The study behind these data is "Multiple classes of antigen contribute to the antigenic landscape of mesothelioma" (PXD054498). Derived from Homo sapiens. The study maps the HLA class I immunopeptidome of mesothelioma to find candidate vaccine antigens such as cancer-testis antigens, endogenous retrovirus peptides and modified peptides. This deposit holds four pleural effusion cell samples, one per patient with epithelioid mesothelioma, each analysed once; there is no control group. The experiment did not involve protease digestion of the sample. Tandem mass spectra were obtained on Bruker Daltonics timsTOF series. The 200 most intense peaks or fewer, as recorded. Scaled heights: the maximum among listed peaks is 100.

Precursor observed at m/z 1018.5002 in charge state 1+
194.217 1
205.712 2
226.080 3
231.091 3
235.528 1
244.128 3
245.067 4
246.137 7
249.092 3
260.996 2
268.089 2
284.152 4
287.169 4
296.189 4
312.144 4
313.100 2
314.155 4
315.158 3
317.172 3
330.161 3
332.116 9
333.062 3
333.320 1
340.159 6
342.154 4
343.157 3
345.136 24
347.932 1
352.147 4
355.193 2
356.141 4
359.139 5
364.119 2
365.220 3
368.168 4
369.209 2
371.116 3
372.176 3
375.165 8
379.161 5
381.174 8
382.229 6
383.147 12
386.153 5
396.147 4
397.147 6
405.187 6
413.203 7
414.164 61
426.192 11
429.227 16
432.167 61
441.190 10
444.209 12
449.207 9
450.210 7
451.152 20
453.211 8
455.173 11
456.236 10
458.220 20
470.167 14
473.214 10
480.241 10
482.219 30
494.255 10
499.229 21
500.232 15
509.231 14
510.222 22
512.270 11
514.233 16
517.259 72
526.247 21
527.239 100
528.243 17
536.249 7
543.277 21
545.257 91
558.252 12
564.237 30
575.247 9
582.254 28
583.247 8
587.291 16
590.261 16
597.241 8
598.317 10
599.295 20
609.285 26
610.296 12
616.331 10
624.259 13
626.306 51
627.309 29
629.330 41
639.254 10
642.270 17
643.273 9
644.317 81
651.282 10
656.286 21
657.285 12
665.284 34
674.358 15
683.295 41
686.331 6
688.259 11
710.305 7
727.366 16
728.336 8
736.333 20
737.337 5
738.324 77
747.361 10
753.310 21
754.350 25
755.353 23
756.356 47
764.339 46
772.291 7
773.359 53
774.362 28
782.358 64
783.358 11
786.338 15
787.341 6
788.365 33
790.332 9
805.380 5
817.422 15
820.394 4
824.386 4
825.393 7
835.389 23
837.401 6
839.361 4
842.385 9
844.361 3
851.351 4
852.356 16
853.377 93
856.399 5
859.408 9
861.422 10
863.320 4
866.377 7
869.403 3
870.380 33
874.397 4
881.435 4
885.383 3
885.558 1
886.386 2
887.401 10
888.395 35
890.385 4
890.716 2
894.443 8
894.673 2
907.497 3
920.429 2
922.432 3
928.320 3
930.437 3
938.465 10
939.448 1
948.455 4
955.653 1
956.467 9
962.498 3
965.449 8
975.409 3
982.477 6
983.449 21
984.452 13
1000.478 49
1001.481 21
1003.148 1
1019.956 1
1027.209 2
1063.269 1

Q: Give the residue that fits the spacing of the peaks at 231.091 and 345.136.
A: With a residue mass of 114.043, asparagine (N) matches the gap of 114.045.

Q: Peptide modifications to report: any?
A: None to report.

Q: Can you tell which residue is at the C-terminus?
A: Leucine or isoleucine, L/I.

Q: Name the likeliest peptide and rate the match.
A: {"TENSIVENL": "98%"}

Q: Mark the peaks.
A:
* 674.358 = y6
* 231.091 = b2
* 345.136 = b3
* 432.167 = b4
* 644.317 = b6
* 773.359 = b7
* 887.401 = b8
* 456.236 = y4-18
* 527.239 = b5-18
* 626.306 = b6-18
* 870.380 = b8-17
* 616.331 = a6
* 859.408 = a8
* 1000.478 = precursor-18
* 315.158 = internal NSI
* 343.157 = internal VEN
* 429.227 = internal SIVE
* 444.209 = internal ENSI
* 528.243 = b5-18 iso1
* 627.309 = b6-18 iso1
* 774.362 = b7 iso1
* 1001.481 = precursor-18 iso1

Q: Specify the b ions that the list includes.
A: b2, b3, b4, b6, b7 and b8.

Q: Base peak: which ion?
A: You are looking at b5-18 at m/z 527.239, which corresponds to the first 5 residues (TENSI), charge 1+ after loss of water.

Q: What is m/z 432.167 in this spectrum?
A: The identity of the m/z 432.167 peak is b4: the first 4 residues (TENS), charge 1+.